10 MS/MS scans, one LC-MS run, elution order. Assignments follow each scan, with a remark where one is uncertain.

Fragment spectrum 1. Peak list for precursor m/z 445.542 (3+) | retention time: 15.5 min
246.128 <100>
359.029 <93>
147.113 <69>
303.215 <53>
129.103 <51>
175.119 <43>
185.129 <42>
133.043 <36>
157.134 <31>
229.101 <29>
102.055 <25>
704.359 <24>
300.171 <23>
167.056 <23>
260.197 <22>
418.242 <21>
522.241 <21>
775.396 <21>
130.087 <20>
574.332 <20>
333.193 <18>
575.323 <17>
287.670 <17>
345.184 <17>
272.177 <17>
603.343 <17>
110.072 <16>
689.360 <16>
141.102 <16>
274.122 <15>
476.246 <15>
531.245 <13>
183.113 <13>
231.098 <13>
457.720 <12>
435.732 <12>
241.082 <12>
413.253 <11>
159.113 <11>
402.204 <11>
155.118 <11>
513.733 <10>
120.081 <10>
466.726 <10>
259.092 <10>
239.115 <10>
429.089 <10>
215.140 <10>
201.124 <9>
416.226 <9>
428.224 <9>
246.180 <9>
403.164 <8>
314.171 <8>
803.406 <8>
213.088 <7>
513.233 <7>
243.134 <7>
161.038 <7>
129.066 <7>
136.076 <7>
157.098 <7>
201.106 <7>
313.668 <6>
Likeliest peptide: C[+57.0215]LEENN[+0.9840]GVDKR
ID confidence: likely
Runners-up: C[+57.0215]IEENN[+0.9840]GVDKR [unlikely]
Mass alone cannot separate the I and L versions.
Peak annotations for the leading candidate: Imm-E = 102.055; a1 = 133.043; y1 = 175.119; a2 = 246.128; b2 = 274.122; y5++ = 287.670; y2 = 303.215; y6++ = 345.184; y7++ = 402.204; b3 = 403.164; y3 = 418.242; y8-H2O++ = 457.720; y8++ = 466.726; y9-H2O++ = 522.241; y9++ = 531.245; y5 = 574.332; y6 = 689.360; y7 = 803.406

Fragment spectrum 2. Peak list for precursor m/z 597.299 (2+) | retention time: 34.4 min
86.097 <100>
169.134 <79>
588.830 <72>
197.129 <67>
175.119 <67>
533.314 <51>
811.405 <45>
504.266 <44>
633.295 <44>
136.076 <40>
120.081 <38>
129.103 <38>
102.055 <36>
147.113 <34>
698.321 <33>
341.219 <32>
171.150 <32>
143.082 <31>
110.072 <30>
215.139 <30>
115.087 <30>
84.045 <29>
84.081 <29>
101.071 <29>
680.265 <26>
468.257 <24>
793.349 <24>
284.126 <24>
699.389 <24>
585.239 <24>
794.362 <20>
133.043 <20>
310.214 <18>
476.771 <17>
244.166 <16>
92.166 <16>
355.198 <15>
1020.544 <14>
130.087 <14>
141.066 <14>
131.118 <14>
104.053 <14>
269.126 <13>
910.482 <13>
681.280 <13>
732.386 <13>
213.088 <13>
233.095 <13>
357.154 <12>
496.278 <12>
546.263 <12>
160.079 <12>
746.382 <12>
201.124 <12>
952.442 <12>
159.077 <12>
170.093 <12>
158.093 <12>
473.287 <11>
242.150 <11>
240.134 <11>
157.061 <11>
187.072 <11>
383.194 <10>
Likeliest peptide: ADPVLLNNHSN
ID confidence: confident
Runners-up: none
PTMs: none
Explained intensity: 26%
Cleavages seen: 6 of 10
From protein: Cell cycle exit and neuronal differentiation protein 1 (Cend1, Q9JKC6)
Peptide ends: one end was not made by the enzyme
Peak annotations: Imm-L/I = 86.097; Imm-H = 110.072; a2 = 159.077; b2 = 187.072; b3 = 284.126; int(PVL) = 310.214; int(LLN) = 341.219; a4 = 355.198; y3 = 357.154; b4 = 383.194; b5 = 496.278; y9++ = 504.266; y5 = 585.239; y6 = 698.321; y7 = 811.405; y8 = 910.482

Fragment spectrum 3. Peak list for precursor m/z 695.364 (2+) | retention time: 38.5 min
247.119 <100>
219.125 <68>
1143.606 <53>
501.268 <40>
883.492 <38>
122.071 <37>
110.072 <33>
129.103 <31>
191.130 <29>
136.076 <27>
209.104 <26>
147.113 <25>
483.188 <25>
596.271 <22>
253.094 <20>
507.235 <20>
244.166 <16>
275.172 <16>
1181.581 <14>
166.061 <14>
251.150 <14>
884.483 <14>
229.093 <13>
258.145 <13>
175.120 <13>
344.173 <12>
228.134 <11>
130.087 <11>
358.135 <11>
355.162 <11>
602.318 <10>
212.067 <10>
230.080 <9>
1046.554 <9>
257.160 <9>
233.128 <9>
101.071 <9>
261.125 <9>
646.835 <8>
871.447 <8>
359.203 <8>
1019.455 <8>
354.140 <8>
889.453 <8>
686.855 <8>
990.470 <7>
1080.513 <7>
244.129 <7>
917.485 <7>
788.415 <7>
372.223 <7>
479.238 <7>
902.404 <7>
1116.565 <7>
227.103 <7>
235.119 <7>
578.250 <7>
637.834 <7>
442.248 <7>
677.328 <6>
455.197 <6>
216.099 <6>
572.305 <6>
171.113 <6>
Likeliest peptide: TAARTTWTPASAR
ID confidence: possible
Runners-up: none
Peak annotations: y1 = 175.120; b3 = 244.129; b5 = 501.268; b6 = 602.318; p-NH3++ = 686.855; b7 = 788.415; b8-H2O = 871.447; b8 = 889.453

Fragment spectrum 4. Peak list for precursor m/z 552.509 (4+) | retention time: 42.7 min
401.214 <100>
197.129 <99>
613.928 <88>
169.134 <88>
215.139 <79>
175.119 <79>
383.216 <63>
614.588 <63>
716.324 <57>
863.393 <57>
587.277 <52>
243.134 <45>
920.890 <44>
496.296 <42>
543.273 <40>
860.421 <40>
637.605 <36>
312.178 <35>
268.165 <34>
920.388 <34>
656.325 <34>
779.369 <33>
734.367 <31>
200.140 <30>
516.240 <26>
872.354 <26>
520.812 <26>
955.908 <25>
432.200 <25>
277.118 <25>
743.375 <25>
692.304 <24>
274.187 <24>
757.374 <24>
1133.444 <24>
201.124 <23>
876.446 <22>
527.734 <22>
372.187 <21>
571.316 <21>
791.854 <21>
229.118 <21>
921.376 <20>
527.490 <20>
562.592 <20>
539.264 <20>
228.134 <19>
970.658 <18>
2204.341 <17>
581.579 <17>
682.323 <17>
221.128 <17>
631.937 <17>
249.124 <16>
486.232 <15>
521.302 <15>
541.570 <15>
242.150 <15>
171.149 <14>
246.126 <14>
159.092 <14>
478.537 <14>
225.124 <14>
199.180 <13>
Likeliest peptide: VPVAPC[+57.0215]AQHLDC[+57.0215]DSC[+57.0215]LAHR isolated at M+1
ID confidence: confident
Runners-up: none
PTMs: carbamidomethylation on C6, carbamidomethylation on C12 and carbamidomethylation on C15
Explained intensity: 41%
Cleavages seen: 14 of 18
From protein: Plexin-B1 (Plxnb1, Q8CJH3)
Peak annotations: a2 = 169.134; y1 = 175.119; b2 = 197.129; int(PVA) = 268.165; y2 = 312.178; y6++ = 372.187; y3 = 383.216; y4 = 496.296; y18++++ = 527.490; y14+++ = 581.579; y15+++ = 613.928; y16+++ = 637.605; y5 = 656.325; y11++ = 692.304; y6 = 743.375; y13++ = 791.854; y15++ = 920.388; y15++ isotope = 920.890; y16++ = 955.908; y9 = 1133.444

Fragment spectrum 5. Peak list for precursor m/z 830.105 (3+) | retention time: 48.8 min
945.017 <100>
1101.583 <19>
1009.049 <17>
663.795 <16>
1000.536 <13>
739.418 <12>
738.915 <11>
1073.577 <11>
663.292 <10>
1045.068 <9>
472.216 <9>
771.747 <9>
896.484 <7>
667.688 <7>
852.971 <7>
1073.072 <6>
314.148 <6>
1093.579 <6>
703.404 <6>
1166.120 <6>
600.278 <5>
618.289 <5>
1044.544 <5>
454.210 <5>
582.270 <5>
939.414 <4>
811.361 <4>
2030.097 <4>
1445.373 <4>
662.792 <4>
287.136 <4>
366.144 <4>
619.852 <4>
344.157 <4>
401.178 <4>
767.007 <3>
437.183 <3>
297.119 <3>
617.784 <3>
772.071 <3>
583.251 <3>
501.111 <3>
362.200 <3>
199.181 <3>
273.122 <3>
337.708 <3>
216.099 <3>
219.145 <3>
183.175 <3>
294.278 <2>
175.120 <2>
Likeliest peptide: SAQGGAQPSVEAPAPPRPTATQLTR
ID confidence: probable
Runners-up: none
PTMs: none
Explained intensity: 64%
Cleavages seen: 10 of 24
From protein: Mitochondrial glutamate carrier 1 (Slc25a22, Q9D6M3)
Peptide ends: one end was not made by the enzyme
Peak annotations: y1 = 175.120; b3 = 287.136; int(AQGG) = 314.148; b4 = 344.157; b5 = 401.178; b6-H2O = 454.210; b6 = 472.216; b7-H2O = 582.270; b7-NH3 = 583.251; b7 = 600.278; y13++ = 703.404; y14++ = 738.915; y14++ isotope = 739.418; y16++ = 852.971; y17++ = 896.484; y18++ = 945.017; y19-NH3++ = 1000.536; y19++ = 1009.049; y21++ = 1073.072; y21++ isotope = 1073.577; y22++ = 1101.583

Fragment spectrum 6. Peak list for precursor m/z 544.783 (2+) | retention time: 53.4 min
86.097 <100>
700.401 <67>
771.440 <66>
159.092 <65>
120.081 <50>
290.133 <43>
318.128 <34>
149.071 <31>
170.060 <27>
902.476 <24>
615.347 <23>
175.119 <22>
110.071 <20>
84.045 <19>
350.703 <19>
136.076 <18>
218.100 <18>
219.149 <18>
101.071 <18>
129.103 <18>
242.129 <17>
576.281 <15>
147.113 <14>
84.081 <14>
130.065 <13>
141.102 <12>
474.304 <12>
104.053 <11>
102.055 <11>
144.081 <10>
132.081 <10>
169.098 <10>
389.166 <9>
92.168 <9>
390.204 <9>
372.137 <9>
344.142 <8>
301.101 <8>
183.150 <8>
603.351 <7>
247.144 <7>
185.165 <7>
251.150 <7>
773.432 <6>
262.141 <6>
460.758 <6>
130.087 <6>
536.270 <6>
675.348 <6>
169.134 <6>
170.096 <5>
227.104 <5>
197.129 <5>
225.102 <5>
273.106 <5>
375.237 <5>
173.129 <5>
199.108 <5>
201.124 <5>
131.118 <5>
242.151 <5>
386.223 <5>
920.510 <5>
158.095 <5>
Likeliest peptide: WMAPEVVTR
ID confidence: confident
Runners-up: none
PTMs: none
Explained intensity: 41%
Cleavages seen: 7 of 8
Peptide ends: one end was not made by the enzyme
Peak annotations: Imm-E-H2O = 84.045; Imm-E = 102.055; Imm-M = 104.053; y1-NH3 = 158.095; Imm-W = 159.092; y1 = 175.119; a2 = 290.133; b2 = 318.128; y6++ = 350.703; y3 = 375.237; y7++ = 386.223; b3 = 389.166; y4 = 474.304; p-NH3++ = 536.270; y5 = 603.351; y6 = 700.401; y7 = 771.440; y8 = 902.476

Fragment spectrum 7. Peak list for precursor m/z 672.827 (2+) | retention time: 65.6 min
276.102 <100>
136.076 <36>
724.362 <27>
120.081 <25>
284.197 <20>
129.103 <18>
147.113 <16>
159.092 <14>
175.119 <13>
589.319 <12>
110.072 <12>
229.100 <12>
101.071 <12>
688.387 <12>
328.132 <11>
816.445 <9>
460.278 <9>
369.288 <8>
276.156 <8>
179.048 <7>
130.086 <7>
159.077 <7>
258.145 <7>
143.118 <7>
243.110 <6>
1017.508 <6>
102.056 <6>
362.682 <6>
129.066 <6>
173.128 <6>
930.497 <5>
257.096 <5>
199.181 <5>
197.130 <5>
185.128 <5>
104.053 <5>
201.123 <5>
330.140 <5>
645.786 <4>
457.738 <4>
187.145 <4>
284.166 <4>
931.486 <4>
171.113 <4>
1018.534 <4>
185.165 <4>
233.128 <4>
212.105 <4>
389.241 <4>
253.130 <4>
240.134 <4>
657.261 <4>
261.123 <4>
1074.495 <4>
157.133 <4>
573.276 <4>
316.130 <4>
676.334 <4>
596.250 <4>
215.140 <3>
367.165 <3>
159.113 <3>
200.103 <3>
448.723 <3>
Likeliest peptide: C[+39.9949]IASNQVEALEK
ID confidence: likely
Runners-up: none
Peak annotations: Imm-Q = 101.071; Imm-E = 102.056; y1-H2O = 129.103; y1-NH3 = 130.086; y1 = 147.113; a2 = 229.100; b2 = 257.096; y2-H2O = 258.145; y2 = 276.156; b3 = 328.132; int(SNQ) = 330.140; y3 = 389.241; y4 = 460.278; y5 = 589.319; b6 = 657.261; y6 = 688.387; y7 = 816.445; y8 = 930.497

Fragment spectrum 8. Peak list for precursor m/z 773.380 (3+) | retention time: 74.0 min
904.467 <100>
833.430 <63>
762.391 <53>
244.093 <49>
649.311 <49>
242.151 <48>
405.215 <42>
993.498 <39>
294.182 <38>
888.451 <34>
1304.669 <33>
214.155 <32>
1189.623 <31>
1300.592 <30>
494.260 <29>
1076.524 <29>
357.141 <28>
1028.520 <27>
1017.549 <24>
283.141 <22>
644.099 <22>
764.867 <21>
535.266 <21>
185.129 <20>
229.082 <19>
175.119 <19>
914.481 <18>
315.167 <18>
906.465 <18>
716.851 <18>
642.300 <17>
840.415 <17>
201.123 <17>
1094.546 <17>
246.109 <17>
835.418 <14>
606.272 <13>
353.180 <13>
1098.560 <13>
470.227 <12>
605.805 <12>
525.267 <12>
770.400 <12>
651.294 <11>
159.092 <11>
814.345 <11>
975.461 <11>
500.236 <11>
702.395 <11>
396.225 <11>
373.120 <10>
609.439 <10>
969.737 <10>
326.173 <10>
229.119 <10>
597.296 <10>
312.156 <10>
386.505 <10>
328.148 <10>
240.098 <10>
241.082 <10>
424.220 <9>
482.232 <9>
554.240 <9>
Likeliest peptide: DKAPGQLEC[+57.0215]ETAIAALNSC[+57.0215]LR isolated at M+1
ID confidence: likely
Runners-up: DKAPGQ[+0.9840]LEC[+57.0215]ETAIAALNSC[+57.0215]LR [unlikely]
The 1 Da shift has two readings: isotope or deamidation.
From protein: Talin-1 (Tln1, P26039)
Peak annotations for the leading candidate: y1 = 175.119; int(PGQ) = 283.141; b3 = 315.167; int(PGQL) = 396.225; b9++ = 500.236; int(PGQLE) = 525.267; y4 = 535.266; b6 = 597.296; b11-H2O++ = 606.272; y5 = 649.311; y6 = 762.391; y7 = 833.430; y8 = 904.467; y9 = 1017.549; y19-H2O++ = 1028.520; y11 = 1189.623; b12 = 1300.592

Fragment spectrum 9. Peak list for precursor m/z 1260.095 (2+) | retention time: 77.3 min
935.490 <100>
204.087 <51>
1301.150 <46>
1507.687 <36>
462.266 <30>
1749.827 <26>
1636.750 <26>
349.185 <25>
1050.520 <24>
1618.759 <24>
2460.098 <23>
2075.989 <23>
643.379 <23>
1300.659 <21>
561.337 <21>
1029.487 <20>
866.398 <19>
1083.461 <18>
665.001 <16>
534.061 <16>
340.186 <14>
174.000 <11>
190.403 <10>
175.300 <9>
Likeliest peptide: TDLNPDNLQ[+0.9840]GGDDLDPNYVLSSR
ID confidence: likely
Runners-up: TDLNPDNLQGGDDLDPNYVLSSR isolated at M+1 [unlikely]
The 1 Da shift has two readings: isotope or deamidation.
From protein: Creatine kinase B-type (Ckb, Q04447)
Peak annotations for the leading candidate: y3 = 349.185; y4 = 462.266; y5 = 561.337; b8-NH3 = 866.398; y8 = 935.490; y19-H2O++ = 1029.487; y9 = 1050.520; y14 = 1507.687; y15-H2O = 1618.759; y15 = 1636.750; y16 = 1749.827; y19 = 2075.989

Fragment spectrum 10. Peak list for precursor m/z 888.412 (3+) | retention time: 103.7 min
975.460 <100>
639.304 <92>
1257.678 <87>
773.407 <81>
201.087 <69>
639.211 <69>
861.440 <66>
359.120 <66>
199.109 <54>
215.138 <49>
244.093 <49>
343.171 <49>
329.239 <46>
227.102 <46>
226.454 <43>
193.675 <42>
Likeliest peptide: NEDLAELLN[+0.9840]GMDEELDSPEELGTK isolated at M+1
ID confidence: unlikely
Runners-up: NEDLAELLNGMDEELDSPEELGTK isolated at M+2 [unlikely]
The 1 Da shift has two readings: isotope or deamidation.
Peak annotations for the leading candidate: b2 = 244.093; b3 = 359.120; y7 = 773.407; y9 = 975.460

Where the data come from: The sample analysed here came from Mus musculus. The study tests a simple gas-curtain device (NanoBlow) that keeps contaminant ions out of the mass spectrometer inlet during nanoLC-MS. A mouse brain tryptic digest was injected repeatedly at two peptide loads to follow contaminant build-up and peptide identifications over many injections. Sample conditions: material: brain tryptic digest; dose: 100 ng peptide injected. The protease used was trypsin. Peptides were fragmented with HCD and the spectra were recorded on Q Exactive.